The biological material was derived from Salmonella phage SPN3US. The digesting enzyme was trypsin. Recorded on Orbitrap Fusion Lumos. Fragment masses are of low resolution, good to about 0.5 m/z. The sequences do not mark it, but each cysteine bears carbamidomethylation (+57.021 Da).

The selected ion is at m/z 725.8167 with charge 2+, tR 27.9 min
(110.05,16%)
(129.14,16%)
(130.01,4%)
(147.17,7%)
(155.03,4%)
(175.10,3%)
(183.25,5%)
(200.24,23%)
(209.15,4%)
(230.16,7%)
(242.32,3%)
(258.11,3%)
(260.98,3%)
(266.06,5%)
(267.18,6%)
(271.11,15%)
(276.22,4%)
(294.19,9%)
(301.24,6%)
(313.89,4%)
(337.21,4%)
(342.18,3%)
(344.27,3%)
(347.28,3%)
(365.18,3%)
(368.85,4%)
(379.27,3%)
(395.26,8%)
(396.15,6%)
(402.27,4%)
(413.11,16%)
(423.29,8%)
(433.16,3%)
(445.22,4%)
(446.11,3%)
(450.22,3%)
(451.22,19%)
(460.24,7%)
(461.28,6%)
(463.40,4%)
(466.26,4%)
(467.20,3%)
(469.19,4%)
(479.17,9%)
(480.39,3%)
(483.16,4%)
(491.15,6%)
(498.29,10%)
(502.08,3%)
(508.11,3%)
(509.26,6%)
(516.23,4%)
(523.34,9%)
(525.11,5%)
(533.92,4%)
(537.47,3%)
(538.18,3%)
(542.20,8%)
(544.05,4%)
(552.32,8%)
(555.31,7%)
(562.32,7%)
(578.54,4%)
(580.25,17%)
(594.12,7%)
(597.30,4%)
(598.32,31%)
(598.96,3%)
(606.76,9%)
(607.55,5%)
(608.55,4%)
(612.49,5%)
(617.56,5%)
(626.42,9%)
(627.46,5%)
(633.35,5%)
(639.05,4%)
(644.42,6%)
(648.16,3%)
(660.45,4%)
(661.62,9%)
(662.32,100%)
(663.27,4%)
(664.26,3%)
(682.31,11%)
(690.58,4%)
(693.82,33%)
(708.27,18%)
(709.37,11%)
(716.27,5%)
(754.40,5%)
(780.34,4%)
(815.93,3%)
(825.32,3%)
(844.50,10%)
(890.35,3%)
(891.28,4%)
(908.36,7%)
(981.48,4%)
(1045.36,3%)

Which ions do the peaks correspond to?
147.17 (y1 +K); 294.19 (y2 +M(+15.99)); 365.18 (y3 +A); 626.42 (y5 +TC); 844.50 (y7 +M(+15.99)A); 200.24 (b2 +AQ); 271.11 (b3 +A); 342.18 (b4 +A); 479.17 (b5 +H); 754.40 (b7 +QM(+15.99)); 825.32 (b8 +A); 129.14 (y1-H2O); 276.22 (y2-H2O); 347.28 (y3-H2O); 183.25 (b2-NH3); 451.22 (a5); 110.05 (immonium H); 627.46 (y5 isotope)

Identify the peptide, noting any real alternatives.
AQAAHQM(+15.99)ATCAM(+15.99)K, 99%

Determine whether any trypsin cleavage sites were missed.
No missed sites.